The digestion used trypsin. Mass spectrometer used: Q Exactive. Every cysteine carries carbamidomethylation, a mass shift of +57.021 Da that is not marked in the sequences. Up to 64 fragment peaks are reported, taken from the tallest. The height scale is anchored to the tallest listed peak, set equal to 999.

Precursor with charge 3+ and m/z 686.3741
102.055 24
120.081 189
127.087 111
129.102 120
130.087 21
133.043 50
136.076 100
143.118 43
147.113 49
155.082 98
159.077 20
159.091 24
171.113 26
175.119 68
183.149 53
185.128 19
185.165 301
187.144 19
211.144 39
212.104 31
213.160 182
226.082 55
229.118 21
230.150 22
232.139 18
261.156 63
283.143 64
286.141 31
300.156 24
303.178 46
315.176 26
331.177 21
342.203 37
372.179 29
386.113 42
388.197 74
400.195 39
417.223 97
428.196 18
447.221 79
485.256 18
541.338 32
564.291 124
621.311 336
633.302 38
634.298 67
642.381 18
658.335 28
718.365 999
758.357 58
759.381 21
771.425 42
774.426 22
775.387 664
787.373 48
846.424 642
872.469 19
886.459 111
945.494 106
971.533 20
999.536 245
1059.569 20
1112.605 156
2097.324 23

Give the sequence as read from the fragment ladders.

The neutral mass is 2056.100 Da for the 3+ precursor at m/z 686.3741.

The y ladder begins at 19.018 (water plus a proton) and is read from the C-terminus:
y1 175.119: +156.101 = R
y2 232.139: +57.020 = G
y3 303.178: +71.039 = A
y4 417.223: +114.045 = N
y5 564.291: +147.068 = F
y6 621.311: +57.020 = G
y7 718.365: +97.054 = P
y8 775.387: +57.022 = G
y9 846.424: +71.037 = A
y10 945.494: +99.070 = V
From the last y ion to the whole peptide (MH+): 1111.61 = a gap that this step does not resolve

The b-ion series, read from the N-terminus, with a start of 1.007 (one proton):
b2 213.160: +212.153 = possibly L/I + V (order not shown)
b3 342.203: +129.043 = E
b? 771.425: +429.222 = a gap that this step does not resolve
b? 886.459: +115.034 = D
b? 999.536: +113.077 = L/I

From b 999.536, y 945.494 and the neutral mass: 113.09 = L/I

Putting the steps together: [gap 212.153]E[gap 429.222]DLLVAGPGFNAGR. This is not a full sequence. I and L are not distinguished.

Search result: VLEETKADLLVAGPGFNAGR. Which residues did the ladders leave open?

Gap 212.153 -> VL (212.152)
Gap 429.222 -> ETKA (429.222)
Whole peptide: calculated 2056.095 Da, measured 2056.100.

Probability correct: 0.99
Peak assignments: 175.119 y1 +R, 232.139 y2 +G, 303.178 y3 +A, 417.223 y4 +N, 564.291 y5 +F, 621.311 y6 +G, 718.365 y7 +P, 775.387 y8 +G, 388.197 y8++, 846.424 y9 +A, 945.494 y10 +V, 213.160 b2 +VL, 342.203 b3 +E, 771.425 b7, 886.459 b8 +D, 999.536 b9 +L, 400.195 y4-NH3, 758.357 y8-NH3, 185.165 a2, 127.087 internal GP-CO, 143.118 internal VA-CO, 155.082 internal GP, 171.113 internal VA, 212.104 internal GPG, 229.118 internal DL, 230.150 internal TK, 283.143 internal AGPG, 300.156 internal ADL, 372.179 internal LEE, 102.055 imm E, 120.081 imm F